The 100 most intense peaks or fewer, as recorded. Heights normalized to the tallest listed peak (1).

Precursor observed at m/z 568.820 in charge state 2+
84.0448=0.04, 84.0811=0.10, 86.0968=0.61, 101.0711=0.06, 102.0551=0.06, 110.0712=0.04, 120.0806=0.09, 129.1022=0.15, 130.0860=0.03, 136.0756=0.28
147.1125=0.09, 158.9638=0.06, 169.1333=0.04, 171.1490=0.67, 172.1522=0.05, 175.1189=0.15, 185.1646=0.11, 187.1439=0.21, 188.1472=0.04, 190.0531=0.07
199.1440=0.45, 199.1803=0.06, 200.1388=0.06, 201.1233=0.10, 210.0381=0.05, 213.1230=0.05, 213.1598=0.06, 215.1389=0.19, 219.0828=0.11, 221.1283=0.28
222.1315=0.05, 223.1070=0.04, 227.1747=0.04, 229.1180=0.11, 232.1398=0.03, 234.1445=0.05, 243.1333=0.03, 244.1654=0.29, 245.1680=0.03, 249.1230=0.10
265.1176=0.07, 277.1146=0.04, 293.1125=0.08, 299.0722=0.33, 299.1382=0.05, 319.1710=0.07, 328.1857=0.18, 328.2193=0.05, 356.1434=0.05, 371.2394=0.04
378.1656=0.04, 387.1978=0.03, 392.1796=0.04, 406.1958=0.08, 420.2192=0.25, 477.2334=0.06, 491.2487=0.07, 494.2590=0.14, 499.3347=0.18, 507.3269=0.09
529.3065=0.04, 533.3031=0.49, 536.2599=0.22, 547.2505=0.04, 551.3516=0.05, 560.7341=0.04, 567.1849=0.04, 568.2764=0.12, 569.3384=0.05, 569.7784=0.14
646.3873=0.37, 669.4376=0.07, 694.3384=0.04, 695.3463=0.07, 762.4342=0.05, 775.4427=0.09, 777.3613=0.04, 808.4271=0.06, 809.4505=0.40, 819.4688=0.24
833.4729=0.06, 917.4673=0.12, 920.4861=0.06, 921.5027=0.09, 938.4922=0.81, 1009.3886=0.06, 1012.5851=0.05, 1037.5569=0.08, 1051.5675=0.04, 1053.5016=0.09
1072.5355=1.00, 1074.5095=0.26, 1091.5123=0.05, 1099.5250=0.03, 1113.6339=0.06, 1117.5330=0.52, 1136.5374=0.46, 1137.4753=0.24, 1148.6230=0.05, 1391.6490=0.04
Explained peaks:
938.4922 y8
171.1490 a2
86.0968 L/I immonium
533.3031 y5
199.1440 b2
809.4505 y7
646.3873 y6
136.0756 Y immonium
420.2192 y4
328.1857 b3
175.1189 y1
1037.5569 y9
406.1958 internal-EYI
491.2487 b4
319.1710 y3
920.4861 y8-H2O
102.0551 E immonium
172.1522 a2 M+1
392.1796 internal-VEY
84.0448 E-H2O immonium
232.1398 y2
Possible identities:
#1 VVEYILTSGR (confidence 99%)
Modified residues: none | Share of listed intensity explained: 38% | Backbone bonds with an ion: 9 of 9 | Protein's organism: Candidatus Nitrosocaldus

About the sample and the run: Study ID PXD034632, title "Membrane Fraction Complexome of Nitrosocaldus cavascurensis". Material from Candidatus Nitrosocaldus cavascurensis was analysed. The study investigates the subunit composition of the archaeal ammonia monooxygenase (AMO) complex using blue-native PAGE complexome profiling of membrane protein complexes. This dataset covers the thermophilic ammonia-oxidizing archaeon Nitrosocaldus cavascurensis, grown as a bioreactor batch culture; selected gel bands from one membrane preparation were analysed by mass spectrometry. Recorded for this sample: material: cell membrane fraction; medium: freshwater medium with 1 mM ammonium chloride and 1 mM pyruvate; setting: bioreactor batch culture at 68 °C, pH 7.0; extract: n-dodecyl-beta-D-maltoside solubilized membrane proteins, blue-native PAGE gel bands. The peptides result from digestion with trypsin. Acquisition instrument: Q Exactive HF. The peak lists were processed by MaxQuant, which moves fragments of known charge to their 1+ m/z.